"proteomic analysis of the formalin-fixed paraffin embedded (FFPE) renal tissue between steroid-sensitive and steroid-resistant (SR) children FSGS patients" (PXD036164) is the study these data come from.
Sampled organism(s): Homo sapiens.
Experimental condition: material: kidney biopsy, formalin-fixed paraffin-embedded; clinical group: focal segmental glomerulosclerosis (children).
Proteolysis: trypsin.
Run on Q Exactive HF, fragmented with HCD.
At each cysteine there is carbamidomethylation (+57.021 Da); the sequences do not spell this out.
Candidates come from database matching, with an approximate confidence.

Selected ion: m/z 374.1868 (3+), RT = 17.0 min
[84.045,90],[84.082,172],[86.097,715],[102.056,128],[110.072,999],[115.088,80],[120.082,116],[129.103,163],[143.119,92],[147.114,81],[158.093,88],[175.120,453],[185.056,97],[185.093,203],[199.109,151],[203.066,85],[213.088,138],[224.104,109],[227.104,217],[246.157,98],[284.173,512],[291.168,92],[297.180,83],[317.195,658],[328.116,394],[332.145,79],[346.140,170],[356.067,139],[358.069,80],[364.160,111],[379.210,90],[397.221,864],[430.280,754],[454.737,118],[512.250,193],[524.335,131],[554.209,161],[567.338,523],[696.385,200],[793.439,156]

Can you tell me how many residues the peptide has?
The peptide is 10 residues long.

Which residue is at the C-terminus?
Arginine, R.

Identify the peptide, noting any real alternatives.
PDDPEHLAAR
Confidence: 0.99

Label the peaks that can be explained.
84.045 immonium E-H2O, 86.097 immonium L/I, 102.056 immonium E, 110.072 immonium H, 158.093 y1-NH3, 175.120 y1, 185.093 a2, 199.109 int. PE-CO, 213.088 b2, 227.104 int. PE, 246.157 y2, 284.173 y5²⁺, 317.195 y3, 328.116 b3, 346.140 b6²⁺, 364.160 int. PEH, 397.221 y7²⁺, 430.280 y4, 454.737 y8²⁺, 512.250 y9²⁺, 554.209 b5, 567.338 y5, 696.385 y6, 793.439 y7

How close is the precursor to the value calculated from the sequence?
By calculation the m/z is 374.1842, which means an error of +6.8 ppm.

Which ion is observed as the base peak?
m/z 110.072 corresponds to immonium H, i.e. the immonium ion of histidine.

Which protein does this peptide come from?
Lambda-crystallin homolog (CRYL1, Q9Y2S2), residues 289 to 298.